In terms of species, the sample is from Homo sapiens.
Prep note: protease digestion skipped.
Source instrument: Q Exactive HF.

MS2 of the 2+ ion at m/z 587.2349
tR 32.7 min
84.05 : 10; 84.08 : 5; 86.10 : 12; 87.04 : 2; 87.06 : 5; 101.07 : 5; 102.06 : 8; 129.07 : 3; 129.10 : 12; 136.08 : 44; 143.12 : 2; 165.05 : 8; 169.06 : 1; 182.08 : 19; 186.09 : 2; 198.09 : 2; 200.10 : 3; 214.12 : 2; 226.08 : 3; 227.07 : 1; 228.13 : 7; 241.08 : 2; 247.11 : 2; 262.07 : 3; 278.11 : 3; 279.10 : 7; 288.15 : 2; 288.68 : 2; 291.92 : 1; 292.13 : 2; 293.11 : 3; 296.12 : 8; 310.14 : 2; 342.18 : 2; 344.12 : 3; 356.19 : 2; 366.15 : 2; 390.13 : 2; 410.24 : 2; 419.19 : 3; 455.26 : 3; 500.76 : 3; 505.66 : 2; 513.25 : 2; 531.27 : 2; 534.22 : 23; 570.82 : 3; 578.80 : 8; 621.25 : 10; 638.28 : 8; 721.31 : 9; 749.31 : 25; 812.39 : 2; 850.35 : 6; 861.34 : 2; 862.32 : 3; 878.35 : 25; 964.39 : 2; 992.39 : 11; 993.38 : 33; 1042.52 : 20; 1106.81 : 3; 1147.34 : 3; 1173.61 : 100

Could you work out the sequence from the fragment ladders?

For precursor m/z 587.2349 and charge 2+: neutral mass 1172.455 Da.

In the b series, reading runs from the N-terminus and begins at a proton (1.007):
b2 288.15: +287.14 = a mass that would fit M + R, or T + W
b3 419.19: +131.04 = M
b4 534.22: +115.03 = D
b5 621.25: +87.03 = S
b6 749.31: +128.06 = Q
b7 878.35: +129.04 = E
b8 992.39: +114.04 = N
Whole peptide (MH+, less water) minus the last b ion: 163.06 = Y

So far the sequence reads (287.14 Da)MDSQENY, with masses in place of the unread parts.

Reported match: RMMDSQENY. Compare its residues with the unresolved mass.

287.14 Da is RM, whose residues add up to 287.142.
Its calculated mass is 1172.459 Da, and the precursor gives 1172.455.

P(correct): 0.99
Identified fragments:
* 182.08 = y1
* 296.12 = y2
* 288.15 = b2
* 419.19 = b3
* 534.22 = b4
* 621.25 = b5
* 749.31 = b6
* 878.35 = b7
* 992.39 = b8
* 278.11 = y2-H2O
* 279.10 = y2-NH3
* 366.15 = b6-H2O++
* 721.31 = a6
* 850.35 = a7
* 964.39 = a8
* 84.05 = immonium E-H2O
* 87.06 = immonium N
* 101.07 = immonium Q
* 102.06 = immonium E
* 136.08 = immonium Y